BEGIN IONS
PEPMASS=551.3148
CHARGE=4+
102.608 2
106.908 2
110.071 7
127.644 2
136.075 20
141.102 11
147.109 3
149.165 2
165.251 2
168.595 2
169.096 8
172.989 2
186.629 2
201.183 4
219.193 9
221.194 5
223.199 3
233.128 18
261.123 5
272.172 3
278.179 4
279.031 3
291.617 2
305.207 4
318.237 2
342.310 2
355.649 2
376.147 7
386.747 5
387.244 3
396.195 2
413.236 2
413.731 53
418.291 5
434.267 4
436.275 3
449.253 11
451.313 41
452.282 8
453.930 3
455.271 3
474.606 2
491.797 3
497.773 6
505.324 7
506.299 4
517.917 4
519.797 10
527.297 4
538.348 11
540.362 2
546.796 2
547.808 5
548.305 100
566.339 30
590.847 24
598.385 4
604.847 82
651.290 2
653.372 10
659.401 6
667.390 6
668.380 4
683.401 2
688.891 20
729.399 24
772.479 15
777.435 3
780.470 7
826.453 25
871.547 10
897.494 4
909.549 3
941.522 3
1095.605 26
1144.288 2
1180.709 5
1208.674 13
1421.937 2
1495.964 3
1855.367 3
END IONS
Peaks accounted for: 451.313 -> y1 +K[iTRAQ8plex], 566.339 -> y2 +D, 729.399 -> y3 +Y, 826.453 -> y4 +P, 413.731 -> y4^2, 897.494 -> y5 +A, 449.253 -> y5^2, 497.773 -> y6^2 +P, 909.549 -> b5, 455.271 -> b5^2, 519.797 -> b6^2 +E, 1095.605 -> b7 +G, 548.305 -> b7^2, 1208.674 -> b8 +I, 604.847 -> b8^2, 653.372 -> b9^2 +P, 688.891 -> b10^2 +A, 141.102 -> internal-PA-28, 169.096 -> internal-PA, 233.128 -> internal-PY-28, 261.123 -> internal-PY, 376.147 -> internal-PYD, 136.075 -> Imm-Y, 305.207 -> whole tag
Call: [iTRAQ8plex]-RLSTFEGIPAPYDK[iTRAQ8plex]
Confidence: high, 98%
Modifications: an iTRAQ 8-plex tag on the N-terminus and an iTRAQ 8-plex tag on K14; Calculated mass: 2201.2306 Da; Share of listed intensity explained: 69%; Precursor neutral mass: 2201.230 Da; Order taken from the database: R1-F5

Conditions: The sample under study is from Phaeodactylum tricornutum. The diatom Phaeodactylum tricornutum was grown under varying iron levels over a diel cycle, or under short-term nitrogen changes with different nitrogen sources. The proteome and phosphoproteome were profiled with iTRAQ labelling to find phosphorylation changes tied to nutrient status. Sample conditions: material: cells; fraction: fraction 4. Acquisition was done on LTQ Orbitrap Velos.